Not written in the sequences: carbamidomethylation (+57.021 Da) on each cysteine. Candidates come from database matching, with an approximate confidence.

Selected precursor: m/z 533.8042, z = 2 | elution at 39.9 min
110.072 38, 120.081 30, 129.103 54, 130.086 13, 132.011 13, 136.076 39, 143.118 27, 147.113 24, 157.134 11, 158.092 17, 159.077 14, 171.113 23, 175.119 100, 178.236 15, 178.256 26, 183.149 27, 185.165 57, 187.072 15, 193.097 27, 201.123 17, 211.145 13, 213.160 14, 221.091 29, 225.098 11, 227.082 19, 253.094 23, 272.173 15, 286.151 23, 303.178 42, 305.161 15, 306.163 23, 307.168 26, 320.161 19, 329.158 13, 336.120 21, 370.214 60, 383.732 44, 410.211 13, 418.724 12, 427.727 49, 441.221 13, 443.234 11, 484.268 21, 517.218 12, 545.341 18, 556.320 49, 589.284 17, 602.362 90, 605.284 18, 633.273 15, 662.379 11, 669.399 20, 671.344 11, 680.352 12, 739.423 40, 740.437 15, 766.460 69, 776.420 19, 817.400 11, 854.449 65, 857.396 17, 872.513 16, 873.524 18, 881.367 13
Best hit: VIDHGGLVTR
Certainty: almost certain, 99%
Calculated monoisotopic mass: 1065.5931 Da | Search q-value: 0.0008 | Cleavage: one end was not made by the enzyme
Annotated peaks:
- y1, 175.119
- y5, 545.341
- y6, 602.362
- y7, 739.423
- y7^2, 370.214
- y8, 854.449
- y8^2, 427.727
- y9^2, 484.268
- b2, 213.160
- y1-NH3, 158.092
- y8-H2O^2, 418.724
- a2, 185.165
- imm H, 110.072

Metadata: The origin of the sample is Moorella thermoacetica ATCC 39073. Experimental condition: strain: ATCC 39073. The proteins had been digested by trypsin. The spectra come from Orbitrap Fusion Lumos, and fragmentation was by HCD.